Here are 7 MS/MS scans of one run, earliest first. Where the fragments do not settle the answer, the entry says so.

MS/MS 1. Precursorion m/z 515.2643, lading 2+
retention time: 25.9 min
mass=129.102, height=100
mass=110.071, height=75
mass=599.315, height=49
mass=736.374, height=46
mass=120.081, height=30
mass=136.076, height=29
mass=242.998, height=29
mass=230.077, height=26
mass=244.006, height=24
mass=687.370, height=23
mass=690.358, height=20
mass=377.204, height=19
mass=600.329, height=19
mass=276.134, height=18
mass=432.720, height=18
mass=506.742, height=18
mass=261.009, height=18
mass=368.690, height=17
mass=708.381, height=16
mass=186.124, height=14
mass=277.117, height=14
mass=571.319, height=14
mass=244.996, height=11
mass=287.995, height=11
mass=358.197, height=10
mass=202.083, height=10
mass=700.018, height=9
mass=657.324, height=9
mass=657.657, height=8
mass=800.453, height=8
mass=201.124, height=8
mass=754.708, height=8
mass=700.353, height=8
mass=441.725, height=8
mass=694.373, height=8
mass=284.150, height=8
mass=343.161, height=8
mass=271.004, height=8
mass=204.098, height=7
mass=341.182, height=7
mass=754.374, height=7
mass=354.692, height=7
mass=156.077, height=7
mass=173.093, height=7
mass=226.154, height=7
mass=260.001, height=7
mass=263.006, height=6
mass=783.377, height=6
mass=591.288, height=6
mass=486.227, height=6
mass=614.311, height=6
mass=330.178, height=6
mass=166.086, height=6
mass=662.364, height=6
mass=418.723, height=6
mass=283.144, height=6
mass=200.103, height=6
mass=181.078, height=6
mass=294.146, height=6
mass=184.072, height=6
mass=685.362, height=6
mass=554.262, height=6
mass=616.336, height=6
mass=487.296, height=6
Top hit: NDISGGKPLE (prob. 0.45) / EAAAVGASPASV (prob. 0.05)
The evidence is split between these peptides.
Ions assigned (first sequence): y(3) (358.197), y(6) (600.329), y(7) (687.370), y(8) (800.453), b(2) (230.077), b(3) (343.161), a(2) (202.083)

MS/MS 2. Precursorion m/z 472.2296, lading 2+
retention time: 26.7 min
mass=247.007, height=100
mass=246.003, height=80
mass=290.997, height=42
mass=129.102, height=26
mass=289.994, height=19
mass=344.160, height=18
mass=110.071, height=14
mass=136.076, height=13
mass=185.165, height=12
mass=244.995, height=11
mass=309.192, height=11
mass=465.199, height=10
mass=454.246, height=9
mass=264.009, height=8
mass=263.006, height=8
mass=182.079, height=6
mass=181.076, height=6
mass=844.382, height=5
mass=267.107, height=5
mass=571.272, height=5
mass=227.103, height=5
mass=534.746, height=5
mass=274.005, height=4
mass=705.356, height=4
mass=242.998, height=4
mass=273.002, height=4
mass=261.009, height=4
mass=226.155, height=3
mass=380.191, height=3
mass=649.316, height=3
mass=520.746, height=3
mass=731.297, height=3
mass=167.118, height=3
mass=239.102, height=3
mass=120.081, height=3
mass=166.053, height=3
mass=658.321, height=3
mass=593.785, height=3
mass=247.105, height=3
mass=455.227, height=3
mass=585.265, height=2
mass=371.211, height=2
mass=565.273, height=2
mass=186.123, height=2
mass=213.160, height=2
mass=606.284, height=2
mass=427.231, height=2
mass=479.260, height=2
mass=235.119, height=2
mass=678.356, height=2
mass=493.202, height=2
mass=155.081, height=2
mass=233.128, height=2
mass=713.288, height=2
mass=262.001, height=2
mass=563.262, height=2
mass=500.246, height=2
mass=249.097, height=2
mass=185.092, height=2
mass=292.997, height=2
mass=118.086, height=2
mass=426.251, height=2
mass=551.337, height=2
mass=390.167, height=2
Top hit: VIEHPEYG (prob. 0.55)
Ions assigned: y(2) (239.102), y(4) (465.199), y(6) (731.297), y(7) (844.382), b(2) (213.160), b(4) (479.260), b(6) (705.356), y(6)-18 (713.288), a(2) (185.165), imm. H (110.071), imm. Y (136.076)

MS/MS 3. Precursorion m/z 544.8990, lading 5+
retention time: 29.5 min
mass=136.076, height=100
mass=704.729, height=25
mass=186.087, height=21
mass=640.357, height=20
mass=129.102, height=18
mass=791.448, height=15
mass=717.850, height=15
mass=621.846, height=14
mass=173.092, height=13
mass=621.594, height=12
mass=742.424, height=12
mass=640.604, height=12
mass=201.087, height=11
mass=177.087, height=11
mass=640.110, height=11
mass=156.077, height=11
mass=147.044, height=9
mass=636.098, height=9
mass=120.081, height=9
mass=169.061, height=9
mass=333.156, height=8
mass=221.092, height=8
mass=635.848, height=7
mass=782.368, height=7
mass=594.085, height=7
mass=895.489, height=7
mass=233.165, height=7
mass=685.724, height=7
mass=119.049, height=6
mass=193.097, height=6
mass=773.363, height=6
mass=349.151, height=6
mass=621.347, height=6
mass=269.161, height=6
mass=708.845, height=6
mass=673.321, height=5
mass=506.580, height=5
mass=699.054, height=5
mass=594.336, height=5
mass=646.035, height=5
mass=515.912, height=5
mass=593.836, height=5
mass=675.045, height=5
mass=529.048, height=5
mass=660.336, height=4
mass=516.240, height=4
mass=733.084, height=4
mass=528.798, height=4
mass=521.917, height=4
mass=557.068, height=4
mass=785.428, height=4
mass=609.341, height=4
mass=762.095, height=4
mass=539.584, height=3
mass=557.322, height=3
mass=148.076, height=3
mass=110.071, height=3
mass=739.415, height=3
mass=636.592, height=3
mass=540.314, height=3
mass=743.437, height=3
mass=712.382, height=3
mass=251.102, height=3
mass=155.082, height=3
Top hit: YGQFIGPHRIKATNNKGKEKIYSA (prob. 0.90)
Modified residues: none; Elemental formula: C123H194N36O34; Taxon: Homo sapiens
Ions assigned: y(2) (177.087), y(8) (895.489), y(13)(2+) (712.382), y(18)(3+) (685.724), y(19)(3+) (704.729), y(20)(3+) (742.424), y(21)(3+) (791.448), b(2) (221.092), b(3) (349.151), b(11)-18(2+) (640.357), a(2) (193.097), int. GP (155.082), int. AT (173.092), int. GQ (186.087), int. YS (251.102), int. GQF (333.156), imm. H (110.071), imm. F (120.081), imm. Y (136.076)

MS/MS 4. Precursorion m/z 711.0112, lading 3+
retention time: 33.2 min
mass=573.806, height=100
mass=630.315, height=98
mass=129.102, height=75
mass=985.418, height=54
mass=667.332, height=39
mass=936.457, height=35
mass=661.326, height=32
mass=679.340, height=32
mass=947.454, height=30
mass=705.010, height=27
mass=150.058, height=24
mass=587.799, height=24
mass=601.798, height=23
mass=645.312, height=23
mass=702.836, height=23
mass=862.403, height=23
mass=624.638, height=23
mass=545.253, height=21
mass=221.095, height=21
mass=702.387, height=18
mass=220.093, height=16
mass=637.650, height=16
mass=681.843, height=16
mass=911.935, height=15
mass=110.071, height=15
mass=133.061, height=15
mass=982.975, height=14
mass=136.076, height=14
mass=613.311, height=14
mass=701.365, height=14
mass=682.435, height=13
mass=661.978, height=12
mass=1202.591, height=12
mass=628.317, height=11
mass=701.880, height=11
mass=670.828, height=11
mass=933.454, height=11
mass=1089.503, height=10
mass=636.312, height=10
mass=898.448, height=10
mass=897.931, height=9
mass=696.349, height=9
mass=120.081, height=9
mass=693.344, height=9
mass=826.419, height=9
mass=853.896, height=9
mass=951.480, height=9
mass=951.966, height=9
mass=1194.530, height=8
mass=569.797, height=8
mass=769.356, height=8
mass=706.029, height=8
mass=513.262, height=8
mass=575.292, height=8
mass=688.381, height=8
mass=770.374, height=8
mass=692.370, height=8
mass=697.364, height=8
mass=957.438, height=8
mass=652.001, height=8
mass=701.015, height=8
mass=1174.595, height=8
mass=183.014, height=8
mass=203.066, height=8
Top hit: not identified

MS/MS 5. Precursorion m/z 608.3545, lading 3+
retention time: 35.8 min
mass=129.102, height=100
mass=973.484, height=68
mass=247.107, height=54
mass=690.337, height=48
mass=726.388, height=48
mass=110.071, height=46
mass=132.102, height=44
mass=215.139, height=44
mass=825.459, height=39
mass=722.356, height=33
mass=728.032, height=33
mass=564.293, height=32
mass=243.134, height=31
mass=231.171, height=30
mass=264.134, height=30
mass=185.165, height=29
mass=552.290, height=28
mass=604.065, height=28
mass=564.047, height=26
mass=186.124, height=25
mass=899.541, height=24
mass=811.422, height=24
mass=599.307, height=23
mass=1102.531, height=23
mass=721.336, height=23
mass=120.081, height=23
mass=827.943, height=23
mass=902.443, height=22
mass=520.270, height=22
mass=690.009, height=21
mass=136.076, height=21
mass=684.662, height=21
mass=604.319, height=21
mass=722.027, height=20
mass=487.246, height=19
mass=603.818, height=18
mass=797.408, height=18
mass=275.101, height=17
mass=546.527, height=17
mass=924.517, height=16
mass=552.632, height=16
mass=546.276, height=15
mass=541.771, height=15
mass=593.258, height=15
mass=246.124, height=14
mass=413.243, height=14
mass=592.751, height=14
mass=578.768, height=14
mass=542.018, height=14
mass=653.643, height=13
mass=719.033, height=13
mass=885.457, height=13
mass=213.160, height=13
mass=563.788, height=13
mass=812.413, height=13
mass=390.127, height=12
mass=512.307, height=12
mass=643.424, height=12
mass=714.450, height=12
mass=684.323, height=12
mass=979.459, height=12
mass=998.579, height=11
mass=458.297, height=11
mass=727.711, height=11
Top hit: RVGQAVDVVGQAGKPKTI (prob. 0.90)
Modified residues: none; Elemental formula: C79H139N25O24; Taxon: Homo sapiens
Ions assigned: y(1) (132.102), y(4) (458.297), y(7) (714.450), y(9) (899.541), b(7) (726.388), b(8) (825.459), b(9) (924.517), y(2)-18 (215.139), y(8)-17(2+) (413.243), b(2)-17(2+) (120.081)

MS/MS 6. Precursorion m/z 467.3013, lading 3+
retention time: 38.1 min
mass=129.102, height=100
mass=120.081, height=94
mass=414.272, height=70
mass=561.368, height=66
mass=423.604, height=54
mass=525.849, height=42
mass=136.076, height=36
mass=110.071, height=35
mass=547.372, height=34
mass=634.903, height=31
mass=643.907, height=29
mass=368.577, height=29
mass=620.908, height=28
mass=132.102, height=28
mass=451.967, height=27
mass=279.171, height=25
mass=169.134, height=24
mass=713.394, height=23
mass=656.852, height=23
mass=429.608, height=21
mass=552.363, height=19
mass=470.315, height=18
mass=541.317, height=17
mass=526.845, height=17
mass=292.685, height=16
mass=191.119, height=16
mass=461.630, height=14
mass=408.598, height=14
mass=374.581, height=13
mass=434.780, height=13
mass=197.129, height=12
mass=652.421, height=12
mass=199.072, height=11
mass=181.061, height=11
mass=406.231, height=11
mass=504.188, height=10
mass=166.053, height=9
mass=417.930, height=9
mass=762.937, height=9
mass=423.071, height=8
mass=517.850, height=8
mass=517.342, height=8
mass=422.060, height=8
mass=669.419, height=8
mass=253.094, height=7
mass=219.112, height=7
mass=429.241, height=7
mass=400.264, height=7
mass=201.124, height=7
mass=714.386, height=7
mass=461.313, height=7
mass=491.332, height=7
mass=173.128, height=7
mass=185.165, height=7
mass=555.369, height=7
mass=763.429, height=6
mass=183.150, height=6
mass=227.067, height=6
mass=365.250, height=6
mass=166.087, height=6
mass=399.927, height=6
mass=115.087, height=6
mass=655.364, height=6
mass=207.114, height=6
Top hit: RLSARPKLKAFL (prob. 0.80)
Ions assigned: y(1) (132.102), y(2) (279.171), b(5)(2+) (292.685), b(9)(2+) (525.849), b(10)(2+) (561.368), b(11)(2+) (634.903), b(10)-18(2+) (552.363), precursor-17(3+) (461.630), imm. F (120.081)

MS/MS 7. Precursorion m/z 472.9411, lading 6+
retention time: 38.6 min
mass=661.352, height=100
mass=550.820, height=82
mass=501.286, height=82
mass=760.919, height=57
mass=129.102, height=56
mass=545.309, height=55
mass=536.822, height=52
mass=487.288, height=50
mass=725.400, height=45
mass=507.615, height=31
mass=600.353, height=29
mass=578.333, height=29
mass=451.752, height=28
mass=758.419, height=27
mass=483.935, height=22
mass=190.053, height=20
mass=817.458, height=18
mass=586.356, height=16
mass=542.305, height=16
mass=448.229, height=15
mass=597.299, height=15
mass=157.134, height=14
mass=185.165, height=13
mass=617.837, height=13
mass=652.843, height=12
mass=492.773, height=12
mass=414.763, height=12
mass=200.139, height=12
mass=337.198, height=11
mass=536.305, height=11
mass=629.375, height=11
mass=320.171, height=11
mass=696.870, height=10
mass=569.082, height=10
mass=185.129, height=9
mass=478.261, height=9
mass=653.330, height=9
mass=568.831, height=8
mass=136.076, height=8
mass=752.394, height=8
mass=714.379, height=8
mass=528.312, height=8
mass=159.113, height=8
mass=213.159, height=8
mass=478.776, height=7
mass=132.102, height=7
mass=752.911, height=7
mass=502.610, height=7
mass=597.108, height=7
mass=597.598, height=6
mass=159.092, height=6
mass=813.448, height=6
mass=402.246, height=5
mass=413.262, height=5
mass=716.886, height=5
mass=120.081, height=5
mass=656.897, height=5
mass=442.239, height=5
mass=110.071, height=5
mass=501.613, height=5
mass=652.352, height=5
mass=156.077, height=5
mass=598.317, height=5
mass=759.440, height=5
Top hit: unknown

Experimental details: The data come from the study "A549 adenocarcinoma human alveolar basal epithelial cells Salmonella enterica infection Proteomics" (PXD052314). Species in the dataset: Escherichia coli and Homo sapiens. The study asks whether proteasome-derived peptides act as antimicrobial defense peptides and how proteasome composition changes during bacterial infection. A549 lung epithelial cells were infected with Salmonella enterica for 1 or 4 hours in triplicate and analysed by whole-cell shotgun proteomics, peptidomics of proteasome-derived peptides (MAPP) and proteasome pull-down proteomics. Recorded for this sample: strain: A549; material: cells. Peptides analyzed as is, no protease digest. Precursors were fragmented using HCD; instrument: Orbitrap Exploris 480.